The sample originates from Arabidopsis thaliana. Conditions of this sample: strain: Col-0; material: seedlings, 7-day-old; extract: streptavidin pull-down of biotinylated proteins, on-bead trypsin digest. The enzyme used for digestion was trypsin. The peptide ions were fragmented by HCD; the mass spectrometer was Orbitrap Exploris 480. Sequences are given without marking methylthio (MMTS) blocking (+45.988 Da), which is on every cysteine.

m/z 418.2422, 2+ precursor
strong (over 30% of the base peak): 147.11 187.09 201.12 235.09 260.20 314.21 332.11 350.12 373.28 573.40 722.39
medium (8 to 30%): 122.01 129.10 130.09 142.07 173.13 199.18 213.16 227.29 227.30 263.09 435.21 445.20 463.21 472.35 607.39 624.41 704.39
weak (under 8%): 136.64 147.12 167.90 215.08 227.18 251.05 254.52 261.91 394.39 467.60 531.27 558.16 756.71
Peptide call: LCTVLLK [0.99]
Theoretical neutral mass: 834.4707 Da | Precursor error: -1.0 ppm | Bonds covered: 6 of 6 | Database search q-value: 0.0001 | Precursor neutral mass: 834.470 Da
What each peak is: [(147.11, "y1"), (260.20, "y2"), (373.28, "y3"), (472.35, "y4"), (573.40, "y5"), (722.39, "y6"), (263.09, "b2"), (463.21, "b4"), (129.10, "y1-H2O"), (130.09, "y1-NH3"), (704.39, "y6-H2O"), (445.20, "b4-H2O"), (235.09, "a2"), (435.21, "a4"), (173.13, "internal TV-CO"), (199.18, "internal LL-CO"), (201.12, "internal TV"), (213.16, "internal VL"), (227.18, "internal LL"), (251.05, "internal CT"), (314.21, "internal TVL"), (332.11, "internal CTV-H2O"), (350.12, "internal CTV")]